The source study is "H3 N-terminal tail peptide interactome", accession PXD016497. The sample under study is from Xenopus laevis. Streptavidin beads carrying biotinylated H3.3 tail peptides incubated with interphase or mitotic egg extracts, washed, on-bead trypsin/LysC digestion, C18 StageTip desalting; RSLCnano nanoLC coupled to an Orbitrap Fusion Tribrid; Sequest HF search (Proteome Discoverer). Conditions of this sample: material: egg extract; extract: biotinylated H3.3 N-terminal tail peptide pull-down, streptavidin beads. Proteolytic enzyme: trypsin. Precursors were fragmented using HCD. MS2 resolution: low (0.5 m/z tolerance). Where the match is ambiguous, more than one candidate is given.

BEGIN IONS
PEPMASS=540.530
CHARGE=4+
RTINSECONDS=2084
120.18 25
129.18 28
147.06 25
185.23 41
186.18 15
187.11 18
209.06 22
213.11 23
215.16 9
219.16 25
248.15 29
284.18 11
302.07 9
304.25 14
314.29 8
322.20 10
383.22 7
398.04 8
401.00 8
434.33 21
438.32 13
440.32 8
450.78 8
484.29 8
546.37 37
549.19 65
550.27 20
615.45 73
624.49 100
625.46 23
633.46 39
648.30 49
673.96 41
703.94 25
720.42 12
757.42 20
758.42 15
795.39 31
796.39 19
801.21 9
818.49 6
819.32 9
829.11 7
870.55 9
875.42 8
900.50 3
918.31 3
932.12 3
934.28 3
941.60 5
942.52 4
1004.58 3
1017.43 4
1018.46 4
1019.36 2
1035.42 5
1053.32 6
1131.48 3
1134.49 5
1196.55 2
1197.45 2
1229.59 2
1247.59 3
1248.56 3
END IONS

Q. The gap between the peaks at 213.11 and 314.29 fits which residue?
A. The two peaks differ by 101.18; this matches threonine (T), residue mass 101.05.

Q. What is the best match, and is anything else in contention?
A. LVTSHSLHESSSVFVDSVTK
Conf.: confident, 99%
Could also be: none found

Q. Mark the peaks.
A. 120.18 imm(F), 147.06 y1+, 185.23 a2+, 213.11 b2+, 248.15 y2+, 314.29 b3+, 383.22 b4-H2O+, 434.33 y4+, 438.32 b8++, 546.37 b10++, 549.19 y5+, 550.27 y5+ 13C, 624.49 b12-H2O++, 633.46 b12++, 648.30 y6+, 673.96 b13-H2O++, 720.42 b7-H2O+, 795.39 y7+, 796.39 y7+ 13C, 875.42 b8+, 1004.58 b9+, 1247.59 b12-H2O+